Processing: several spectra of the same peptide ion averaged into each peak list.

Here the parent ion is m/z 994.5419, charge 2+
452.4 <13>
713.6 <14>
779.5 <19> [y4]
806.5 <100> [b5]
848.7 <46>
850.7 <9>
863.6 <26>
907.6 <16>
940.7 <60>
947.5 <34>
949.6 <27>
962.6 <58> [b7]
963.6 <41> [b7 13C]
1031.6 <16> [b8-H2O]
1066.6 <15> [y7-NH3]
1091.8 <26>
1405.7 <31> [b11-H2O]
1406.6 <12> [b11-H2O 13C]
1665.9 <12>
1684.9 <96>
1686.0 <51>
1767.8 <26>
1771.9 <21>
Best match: [iTRAQ8plex]-AVMEAVGSC[Carbamidomethyl]LTNK[iTRAQ8plex] (probable, 90%)
Calculated monoisotopic mass: 1987.0692 Da; Share of listed intensity explained: 38%; Bonds covered: 3 of 12; From protein: Serine hydroxymethyltransferase 3, chloroplastic (SHM3, Q94JQ3); Location: 117-129; Protein's organism: Arabidopsis thaliana; Order not shown by the fragments: A1-A5, V6-G7, S8-C9, L10-K13

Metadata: This sample is of Arabidopsis thaliana origin. Fragmentation: CID. Fragment tolerance: 0.5 m/z.